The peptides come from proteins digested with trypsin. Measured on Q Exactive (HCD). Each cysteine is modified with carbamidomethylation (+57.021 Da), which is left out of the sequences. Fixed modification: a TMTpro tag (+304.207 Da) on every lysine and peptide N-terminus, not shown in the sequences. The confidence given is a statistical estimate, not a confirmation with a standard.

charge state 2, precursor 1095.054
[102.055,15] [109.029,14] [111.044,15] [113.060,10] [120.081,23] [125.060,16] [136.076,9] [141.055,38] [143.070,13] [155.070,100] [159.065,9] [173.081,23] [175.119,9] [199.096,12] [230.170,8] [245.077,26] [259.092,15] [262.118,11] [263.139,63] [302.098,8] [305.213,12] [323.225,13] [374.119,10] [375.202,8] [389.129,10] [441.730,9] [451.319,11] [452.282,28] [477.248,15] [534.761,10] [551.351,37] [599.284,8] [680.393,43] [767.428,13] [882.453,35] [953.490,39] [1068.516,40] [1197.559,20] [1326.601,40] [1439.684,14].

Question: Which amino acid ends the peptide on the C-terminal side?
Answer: Phenylalanine [F].

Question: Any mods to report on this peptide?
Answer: No, none to report.

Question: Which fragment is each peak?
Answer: {"263.139": "y2 +PF", "452.282": "b1 +F", "551.351": "b2 +V", "680.393": "b3 +E", "767.428": "b4 +S", "882.453": "b5 +D", "953.490": "b6 +A", "1068.516": "b7 +D", "1197.559": "b8 +E", "1326.601": "b9 +E", "1439.684": "b10 +L", "245.077": "DE internal", "259.092": "EE internal", "262.118": "FN internal", "302.098": "DAD internal", "374.119": "DEE internal", "375.202": "LFN internal", "389.129": "SDAD internal", "102.055": "E immonium", "120.081": "F immonium", "305.213": "intact tag"}

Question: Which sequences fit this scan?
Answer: FVESDADEELLFNIPF - 0.99

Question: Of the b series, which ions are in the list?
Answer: b1, b2, b3, b4, b5, b6, b7, b8, b9 and b10.

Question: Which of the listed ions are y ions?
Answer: y2.

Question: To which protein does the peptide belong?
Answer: PITH domain-containing protein 1 (PITHD1, Q9GZP4), residues 67 to 82.

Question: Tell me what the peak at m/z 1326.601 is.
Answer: At m/z 1326.601 the ion is b9, which denotes the first 9 residues (FVESDADEE), charge 1+.